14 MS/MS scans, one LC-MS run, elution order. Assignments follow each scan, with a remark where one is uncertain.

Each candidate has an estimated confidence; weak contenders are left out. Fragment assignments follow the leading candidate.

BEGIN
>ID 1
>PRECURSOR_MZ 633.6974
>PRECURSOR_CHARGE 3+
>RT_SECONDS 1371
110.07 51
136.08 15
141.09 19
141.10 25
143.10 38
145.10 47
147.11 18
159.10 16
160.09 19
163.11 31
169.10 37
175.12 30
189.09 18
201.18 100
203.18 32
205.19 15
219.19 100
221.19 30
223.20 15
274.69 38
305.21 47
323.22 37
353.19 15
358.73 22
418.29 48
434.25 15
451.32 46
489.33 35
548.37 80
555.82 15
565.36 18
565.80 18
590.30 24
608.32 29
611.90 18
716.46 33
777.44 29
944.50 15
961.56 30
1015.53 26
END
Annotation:
y2++: 274.69
y4++: 358.73
b1: 434.25
y1: 451.32
y2: 548.37
b3-H2O: 590.30
b3: 608.32
y4: 716.46
b7: 944.50
b8: 1015.53
Best candidate: [+304.2054]-ESSPPAAAPAPAPK[+304.2054], near certain
Monoisotopic mass: 1898.0723 Da
Precursor error: -1.0 ppm
Neutral mass: 1898.070 Da

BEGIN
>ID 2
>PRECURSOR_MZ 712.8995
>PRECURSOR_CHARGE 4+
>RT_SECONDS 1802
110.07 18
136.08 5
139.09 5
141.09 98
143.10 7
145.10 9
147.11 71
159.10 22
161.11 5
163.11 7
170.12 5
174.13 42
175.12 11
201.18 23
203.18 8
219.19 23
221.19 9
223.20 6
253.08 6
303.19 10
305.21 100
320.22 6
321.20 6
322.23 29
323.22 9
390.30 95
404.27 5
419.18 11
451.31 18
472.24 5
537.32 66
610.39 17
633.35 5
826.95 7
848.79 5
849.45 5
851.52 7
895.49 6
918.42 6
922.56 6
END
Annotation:
imm(H): 110.07
y1: 451.31
b4: 633.35
b10++: 826.95
y5: 851.52
b11++: 895.49
y6: 922.56
Best candidate: [+304.2054]-AAGEMLVEK[+304.2054]DHHAATEVK[+304.2054], likely
Neutral mass: 2847.569 Da

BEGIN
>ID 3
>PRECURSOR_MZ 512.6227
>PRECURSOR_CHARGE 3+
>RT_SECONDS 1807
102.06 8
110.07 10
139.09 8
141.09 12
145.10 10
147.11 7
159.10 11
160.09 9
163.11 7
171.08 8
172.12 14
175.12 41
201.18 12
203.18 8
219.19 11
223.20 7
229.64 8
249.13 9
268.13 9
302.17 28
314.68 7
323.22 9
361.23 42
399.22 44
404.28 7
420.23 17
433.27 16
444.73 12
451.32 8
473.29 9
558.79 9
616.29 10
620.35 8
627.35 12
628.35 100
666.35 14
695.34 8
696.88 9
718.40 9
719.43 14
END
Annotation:
imm(E): 102.06
y1: 175.12
b5++: 473.29
Best candidate: [+304.2054]-RLLEEASQER with an M+1 precursor, toss-up
Neutral mass: 1534.846 Da (M+1 peak)

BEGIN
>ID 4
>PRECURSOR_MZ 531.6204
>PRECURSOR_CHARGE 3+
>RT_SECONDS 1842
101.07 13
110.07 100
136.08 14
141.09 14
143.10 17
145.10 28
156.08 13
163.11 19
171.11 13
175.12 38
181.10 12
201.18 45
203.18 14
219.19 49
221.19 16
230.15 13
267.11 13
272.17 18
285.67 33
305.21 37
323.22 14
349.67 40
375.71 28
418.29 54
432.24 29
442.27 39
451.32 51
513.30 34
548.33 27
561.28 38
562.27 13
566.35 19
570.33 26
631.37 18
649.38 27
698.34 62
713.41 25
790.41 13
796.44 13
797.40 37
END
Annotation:
imm(H): 110.07
y1: 175.12
y5++: 349.67
y3: 432.24
b2: 548.33
y4: 561.28
b3-H2O: 631.37
b3: 649.38
y5: 698.34
b4: 796.44
y6: 797.40
Best candidate: DK[+304.2054]TFVHEWAR, near certain
Monoisotopic mass: 1591.8414 Da
Precursor error: -1.3 ppm
Neutral mass: 1591.839 Da

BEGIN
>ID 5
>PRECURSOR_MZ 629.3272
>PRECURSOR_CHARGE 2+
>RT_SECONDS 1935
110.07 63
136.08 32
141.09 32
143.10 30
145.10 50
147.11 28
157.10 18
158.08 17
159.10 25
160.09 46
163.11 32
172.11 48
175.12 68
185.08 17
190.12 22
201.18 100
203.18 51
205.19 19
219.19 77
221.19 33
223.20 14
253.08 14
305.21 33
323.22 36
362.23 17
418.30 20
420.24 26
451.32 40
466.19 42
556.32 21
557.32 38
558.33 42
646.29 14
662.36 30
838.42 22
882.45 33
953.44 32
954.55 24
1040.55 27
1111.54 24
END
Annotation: no assignments
Best candidate: unassigned
Neutral mass: 1256.640 Da

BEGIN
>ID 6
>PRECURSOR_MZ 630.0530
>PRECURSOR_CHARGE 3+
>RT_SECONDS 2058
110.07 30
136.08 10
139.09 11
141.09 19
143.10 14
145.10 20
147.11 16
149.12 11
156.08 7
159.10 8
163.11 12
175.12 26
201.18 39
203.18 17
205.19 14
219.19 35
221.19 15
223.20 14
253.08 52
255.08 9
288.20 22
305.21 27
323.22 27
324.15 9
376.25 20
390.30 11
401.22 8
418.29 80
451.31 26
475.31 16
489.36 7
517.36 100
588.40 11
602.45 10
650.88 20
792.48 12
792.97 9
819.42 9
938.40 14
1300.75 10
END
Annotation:
y1: 175.12
b1: 376.25
y3: 401.22
b2: 475.31
b3: 588.40
y8++: 650.88
y8: 1300.75
Best candidate: [+304.2054]-AVLPEIQK[+304.2054]PER, likely
Neutral mass: 1887.137 Da

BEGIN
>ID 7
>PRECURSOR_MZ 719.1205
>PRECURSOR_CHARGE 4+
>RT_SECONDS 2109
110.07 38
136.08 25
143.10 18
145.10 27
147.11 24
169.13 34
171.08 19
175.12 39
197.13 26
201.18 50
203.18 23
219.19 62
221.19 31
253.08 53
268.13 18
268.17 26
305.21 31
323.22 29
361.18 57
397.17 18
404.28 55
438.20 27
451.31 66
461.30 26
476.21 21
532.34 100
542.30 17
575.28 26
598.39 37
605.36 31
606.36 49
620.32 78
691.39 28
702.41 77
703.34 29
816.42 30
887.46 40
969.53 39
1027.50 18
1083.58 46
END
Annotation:
int PV-CO: 169.13
int P[+15.9949]G: 171.08
y1: 175.12
int PV: 197.13
int P[+15.9949]GP: 268.13
int APV: 268.17
y3: 361.18
int PP[+15.9949]GE: 397.17
b1: 404.28
int P[+15.9949]GPP[+15.9949]G: 438.20
b2: 461.30
y4: 476.21
b3: 532.34
y10++: 542.30
y5: 575.28
b5: 702.41
y6: 703.34
y7: 816.42
y8: 887.46
b8: 969.53
y10: 1083.58
Best candidate: [+304.2054]-VGAP[+15.9949]GPP[+15.9949]GPP[+15.9949]GPP[+15.9949]GESAPVAIQVDGER, toss-up
Neutral mass: 2872.453 Da

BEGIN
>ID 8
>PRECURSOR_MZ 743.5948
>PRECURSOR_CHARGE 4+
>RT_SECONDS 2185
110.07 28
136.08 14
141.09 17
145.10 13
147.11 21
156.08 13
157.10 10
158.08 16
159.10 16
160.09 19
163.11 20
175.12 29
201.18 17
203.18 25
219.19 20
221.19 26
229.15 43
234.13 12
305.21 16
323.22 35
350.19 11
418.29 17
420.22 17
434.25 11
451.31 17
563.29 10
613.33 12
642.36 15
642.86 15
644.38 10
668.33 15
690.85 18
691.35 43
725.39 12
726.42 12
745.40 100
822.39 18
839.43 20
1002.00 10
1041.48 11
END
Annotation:
imm(Y): 136.08
y1: 451.31
b5-NH3: 822.39
b5: 839.43
Best candidate: [+304.2054]-DAYGQNDIDDSMIC[+57.0215]AGM[+15.9949]PEGGK[+304.2054] with an M+3 precursor, long shot; else [+304.2054]-DAYGQNDIDDSM[+15.9949]IC[+57.0215]AGMPEGGK[+304.2054] with an M+3 precursor, long shot
The fragments leave the site open.
Neutral mass: 2970.350 Da (M+3 peak)

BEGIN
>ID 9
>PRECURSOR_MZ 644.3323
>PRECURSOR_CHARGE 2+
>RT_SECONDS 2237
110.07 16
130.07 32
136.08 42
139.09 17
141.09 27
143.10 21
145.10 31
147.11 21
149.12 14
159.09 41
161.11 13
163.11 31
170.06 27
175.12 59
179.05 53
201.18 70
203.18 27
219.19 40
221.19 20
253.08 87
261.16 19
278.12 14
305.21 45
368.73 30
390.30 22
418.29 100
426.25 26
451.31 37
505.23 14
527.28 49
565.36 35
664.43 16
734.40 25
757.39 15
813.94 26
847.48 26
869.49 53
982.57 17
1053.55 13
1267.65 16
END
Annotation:
imm(Y): 136.08
y1: 179.05
y2: 278.12
b5: 734.40
b6: 847.48
Best candidate: [+304.2054]-AVDSGIYVC[+57.0215], toss-up
Neutral mass: 1286.650 Da

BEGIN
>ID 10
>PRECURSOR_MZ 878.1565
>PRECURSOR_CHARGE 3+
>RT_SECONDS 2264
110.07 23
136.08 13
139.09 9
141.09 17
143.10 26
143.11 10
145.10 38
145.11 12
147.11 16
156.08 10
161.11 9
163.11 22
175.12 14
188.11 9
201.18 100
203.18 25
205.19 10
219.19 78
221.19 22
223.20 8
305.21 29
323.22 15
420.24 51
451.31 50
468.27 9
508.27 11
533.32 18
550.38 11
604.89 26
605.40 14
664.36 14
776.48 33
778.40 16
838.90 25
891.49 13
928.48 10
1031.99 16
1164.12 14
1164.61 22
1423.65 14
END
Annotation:
b1: 420.24
y1: 451.31
b2: 533.32
y2: 550.38
y5++: 604.89
b3: 664.36
y4: 776.48
b4: 778.40
b5: 891.49
b11++: 928.48
b10: 1423.65
Best candidate: [+304.2054]-DLMNLC[+57.0215]GEADK[+304.2054]PEVK[+304.2054] with an M+1 precursor, very likely
Monoisotopic mass: 2630.4176 Da
Neutral mass: 2631.448 Da (M+1 peak)

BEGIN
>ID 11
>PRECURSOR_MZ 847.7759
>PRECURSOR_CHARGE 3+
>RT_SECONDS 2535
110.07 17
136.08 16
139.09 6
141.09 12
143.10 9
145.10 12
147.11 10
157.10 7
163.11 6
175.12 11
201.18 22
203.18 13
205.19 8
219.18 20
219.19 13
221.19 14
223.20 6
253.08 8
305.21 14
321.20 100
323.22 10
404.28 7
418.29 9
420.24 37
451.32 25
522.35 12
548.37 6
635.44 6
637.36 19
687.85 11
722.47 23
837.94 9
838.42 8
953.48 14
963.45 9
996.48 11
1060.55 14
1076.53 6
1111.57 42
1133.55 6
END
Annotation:
b1: 420.24
y1: 451.32
y2: 522.35
y3: 635.44
y4: 722.47
b6: 963.45
b7: 1076.53
b8: 1133.55
Best candidate: [+304.2054]-DPC[+57.0215]TQGIGLEN[+0.9840]TN[+0.9840]ISLAK[+304.2054], toss-up; else [+304.2054]-DPC[+57.0215]TQGIGLEN[+0.9840]TNISLAK[+304.2054] with an M+1 precursor, long shot; else [+304.2054]-DPC[+57.0215]TQGIGLENTN[+0.9840]ISLAK[+304.2054] with an M+1 precursor, long shot
The 1 Da shift has two readings: isotope or deamidation.
Neutral mass: 2540.306 Da

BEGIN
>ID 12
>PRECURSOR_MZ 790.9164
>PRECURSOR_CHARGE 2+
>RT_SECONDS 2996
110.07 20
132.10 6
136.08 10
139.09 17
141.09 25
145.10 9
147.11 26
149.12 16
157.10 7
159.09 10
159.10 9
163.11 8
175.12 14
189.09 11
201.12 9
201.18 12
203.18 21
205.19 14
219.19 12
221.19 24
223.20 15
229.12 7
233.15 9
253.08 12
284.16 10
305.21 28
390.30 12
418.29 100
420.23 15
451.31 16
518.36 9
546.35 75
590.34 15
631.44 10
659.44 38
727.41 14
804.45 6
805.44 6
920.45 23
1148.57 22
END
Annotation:
y1: 132.10
y2: 233.15
b1: 420.23
b3: 590.34
b5: 805.44
b6: 920.45
b8: 1148.57
Best candidate: [+304.2054]-DGLSQDIDISTL, very likely
Monoisotopic mass: 1579.8248 Da
Precursor error: -4.1 ppm
Neutral mass: 1579.818 Da

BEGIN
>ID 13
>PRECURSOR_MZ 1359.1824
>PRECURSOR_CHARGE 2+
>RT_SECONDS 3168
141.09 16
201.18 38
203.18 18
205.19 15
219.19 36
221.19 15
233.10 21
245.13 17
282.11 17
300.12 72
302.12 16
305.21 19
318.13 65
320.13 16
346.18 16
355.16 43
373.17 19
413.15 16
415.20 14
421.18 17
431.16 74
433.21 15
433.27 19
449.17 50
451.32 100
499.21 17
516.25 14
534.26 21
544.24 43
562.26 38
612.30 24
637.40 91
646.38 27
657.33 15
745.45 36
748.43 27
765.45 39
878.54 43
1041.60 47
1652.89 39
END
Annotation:
int TM: 233.10
int MI: 245.13
b3-H2O: 300.12
int STM-H2O: 302.12
b3: 318.13
int STM: 320.13
int TMI: 346.18
a4: 421.18
b4-H2O: 431.16
int STMI: 433.21
b4: 449.17
y1: 451.32
int PSAEN: 499.21
a5: 534.26
b5-H2O: 544.24
b5: 562.26
int PSAENI: 612.30
y2: 637.40
b6-H2O: 657.33
y3-NH3: 748.43
y3: 765.45
y4: 878.54
y5: 1041.60
y11: 1652.89
Best candidate: ESTMILSSTDPSAENIYLQWK[+304.2054], very likely
Monoisotopic mass: 2716.3573 Da
Precursor error: -2.6 ppm
Neutral mass: 2716.350 Da

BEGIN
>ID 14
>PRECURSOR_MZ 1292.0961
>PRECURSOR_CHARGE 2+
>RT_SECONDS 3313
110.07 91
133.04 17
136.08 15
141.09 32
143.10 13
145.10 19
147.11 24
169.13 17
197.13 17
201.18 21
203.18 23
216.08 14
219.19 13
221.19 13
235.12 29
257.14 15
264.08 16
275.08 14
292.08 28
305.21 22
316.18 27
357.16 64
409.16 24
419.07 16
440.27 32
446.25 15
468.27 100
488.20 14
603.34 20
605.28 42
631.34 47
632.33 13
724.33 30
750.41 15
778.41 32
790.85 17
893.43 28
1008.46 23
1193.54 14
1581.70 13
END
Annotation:
imm(H): 110.07
imm(C(cam)): 133.04
imm(Y): 136.08
int PV-CO: 169.13
int PV: 197.13
int HP: 235.12
int C[+57.0215]M-CO: 264.08
int NC[+57.0215]: 275.08
int C[+57.0215]M: 292.08
int PVC[+57.0215]: 357.16
y3: 409.16
a1: 440.27
b1: 468.27
int PVC[+57.0215]M: 488.20
a2: 603.34
y5: 605.28
b2: 631.34
a3: 750.41
b3: 778.41
b4: 893.43
b5: 1008.46
b7: 1193.54
Best candidate: [+304.2054]-YYFN[+0.9840]DANC[+57.0215]NLIFHPVC[+57.0215]MV with an M+1 precursor, very likely
Monoisotopic mass: 2581.1747 Da
Neutral mass: 2582.178 Da (M+1 peak)

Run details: Species: Penaeus vannamei. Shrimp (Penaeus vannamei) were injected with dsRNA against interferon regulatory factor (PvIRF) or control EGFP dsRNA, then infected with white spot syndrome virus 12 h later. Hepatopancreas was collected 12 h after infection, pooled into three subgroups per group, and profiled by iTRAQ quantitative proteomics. Recorded for this sample: material: hepatopancreas; treatment: white spot syndrome virus infection; time: 12 h post infection. Proteolysis was carried out with trypsin. The instrument used was Q Exactive HF.